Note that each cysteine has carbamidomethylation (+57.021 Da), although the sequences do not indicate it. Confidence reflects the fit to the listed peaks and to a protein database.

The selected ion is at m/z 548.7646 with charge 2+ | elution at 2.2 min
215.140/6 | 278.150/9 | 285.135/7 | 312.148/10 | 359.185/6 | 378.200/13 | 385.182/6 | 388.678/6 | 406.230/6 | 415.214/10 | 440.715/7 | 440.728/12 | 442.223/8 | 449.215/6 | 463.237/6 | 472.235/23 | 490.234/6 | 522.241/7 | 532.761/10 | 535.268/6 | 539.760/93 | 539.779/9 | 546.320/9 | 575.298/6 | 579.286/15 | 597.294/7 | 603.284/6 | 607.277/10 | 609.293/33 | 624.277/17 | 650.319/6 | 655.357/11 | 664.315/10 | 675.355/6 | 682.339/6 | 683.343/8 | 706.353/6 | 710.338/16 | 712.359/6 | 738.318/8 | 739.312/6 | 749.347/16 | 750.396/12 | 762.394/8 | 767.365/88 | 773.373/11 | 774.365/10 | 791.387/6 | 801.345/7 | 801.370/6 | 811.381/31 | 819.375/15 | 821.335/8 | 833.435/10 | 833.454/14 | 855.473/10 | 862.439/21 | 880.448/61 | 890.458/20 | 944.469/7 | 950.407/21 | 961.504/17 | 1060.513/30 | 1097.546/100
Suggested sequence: ESLGTHGHMK
ID confidence: firm
Formula: C45H73N15O15S
Intensity explained: 45%
Backbone bonds with an ion: 8 of 9
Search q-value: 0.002
Observed mass: 1095.515 Da
Identified fragments: 278.150: y2, 415.214: y3, 440.728: y8^2, 472.235: y4, 539.760: precursor-H2O^2, 607.277: b6-H2O, 609.293: y5, 664.315: b7-H2O, 710.338: y6, 749.347: y7-H2O, 767.365: y7, 791.387: a8, 801.370: b8-H2O, 819.375: b8, 862.439: y8-H2O, 880.448: y8, 950.407: b9

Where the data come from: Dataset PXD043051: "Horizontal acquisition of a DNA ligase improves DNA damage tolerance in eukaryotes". Sample organism: Adineta vaga. Sample conditions: material: whole animal soluble protein extract. The peptides result from digestion with trypsin. Spectrometer: timsTOF Pro.